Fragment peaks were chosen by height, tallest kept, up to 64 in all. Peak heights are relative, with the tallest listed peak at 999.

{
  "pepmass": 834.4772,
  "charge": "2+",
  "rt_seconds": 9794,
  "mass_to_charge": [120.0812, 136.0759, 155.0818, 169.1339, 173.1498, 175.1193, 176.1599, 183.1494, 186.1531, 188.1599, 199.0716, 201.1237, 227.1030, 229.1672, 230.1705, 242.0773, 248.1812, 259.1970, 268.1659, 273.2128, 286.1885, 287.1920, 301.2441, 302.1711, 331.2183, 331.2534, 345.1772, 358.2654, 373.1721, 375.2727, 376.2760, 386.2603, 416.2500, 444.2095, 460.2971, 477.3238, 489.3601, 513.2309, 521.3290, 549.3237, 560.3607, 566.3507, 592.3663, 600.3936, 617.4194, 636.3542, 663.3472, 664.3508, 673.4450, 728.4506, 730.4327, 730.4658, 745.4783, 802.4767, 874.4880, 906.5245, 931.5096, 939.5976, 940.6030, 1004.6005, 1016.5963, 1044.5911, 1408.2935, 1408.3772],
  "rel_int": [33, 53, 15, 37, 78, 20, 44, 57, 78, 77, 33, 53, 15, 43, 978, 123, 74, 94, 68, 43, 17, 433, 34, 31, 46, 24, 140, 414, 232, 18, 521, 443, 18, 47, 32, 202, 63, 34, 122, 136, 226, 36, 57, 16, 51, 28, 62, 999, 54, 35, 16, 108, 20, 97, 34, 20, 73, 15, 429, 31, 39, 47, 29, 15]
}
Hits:
* (+229.16)-GVYDPLGLM(+15.99)TK(+229.16) (confidence 99%)
Formula: C70[13C]8H128N14[15N]2O21S; Calculated monoisotopic mass: 1666.9370 Da; Mass error: +1.7 ppm; Observed mass: 1666.940 Da
Annotation:
664.3508: b4
230.1705: intact tag
376.2760: y1
386.2603: b2
287.1920: b1
940.6030: y7-CH4SO
358.2654: a2
560.3607: y3-CH4SO
477.3238: y2
549.3237: b3
521.3290: a3
730.4658: y5-CH4SO
802.4767: precursor-CH4SO++
259.1970: a1
931.5096: b7
268.1659: internal PLG
673.4450: y4-CH4SO
136.0759: imm(Y)
1044.5911: b8
1016.5963: a8
874.4880: b6
460.2971: y2-NH3
1004.6005: y7
636.3542: a4

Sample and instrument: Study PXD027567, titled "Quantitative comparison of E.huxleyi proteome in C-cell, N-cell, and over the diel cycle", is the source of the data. The sample was sourced from Emiliania huxleyi. For digestion, trypsin was used. How were the spectra acquired? On Q Exactive HF, using HCD.